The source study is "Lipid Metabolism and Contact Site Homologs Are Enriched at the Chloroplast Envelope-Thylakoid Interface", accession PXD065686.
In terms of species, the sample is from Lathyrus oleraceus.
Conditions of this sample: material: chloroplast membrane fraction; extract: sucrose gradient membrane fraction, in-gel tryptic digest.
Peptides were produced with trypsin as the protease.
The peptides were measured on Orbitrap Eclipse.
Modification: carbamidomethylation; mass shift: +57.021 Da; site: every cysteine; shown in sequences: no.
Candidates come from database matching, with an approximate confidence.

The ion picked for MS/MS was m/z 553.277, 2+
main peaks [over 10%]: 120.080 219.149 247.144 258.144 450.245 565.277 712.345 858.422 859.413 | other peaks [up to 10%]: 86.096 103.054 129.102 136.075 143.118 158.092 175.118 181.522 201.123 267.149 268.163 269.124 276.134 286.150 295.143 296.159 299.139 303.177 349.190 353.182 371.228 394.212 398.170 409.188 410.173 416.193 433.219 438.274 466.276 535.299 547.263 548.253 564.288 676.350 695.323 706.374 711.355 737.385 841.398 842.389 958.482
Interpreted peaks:
859.413	y6
120.080	immonium F
219.149	a2
712.345	y5
565.277	y4
450.245	y3
247.144	b2
267.149	internal-FF-CO
175.118	y1
958.482	y7
410.173	internal-FFN(+0.98)
842.389	y6-NH3
286.150	y2-NH3
433.219	y3-NH3
295.143	internal-FF
303.177	y2
548.253	y4-NH3
695.323	y5-NH3
394.212	b3
547.263	y4-H2O
276.134	internal-FQ
158.092	y1-NH3
Candidate: FVFFN(+0.98)FQR [95%]
PTMs: deamidation on N5
Calculated monoisotopic mass: 1104.5393 Da
Matched intensity: 80%
Bond coverage: 7 of 7
Observed mass: 1104.539 Da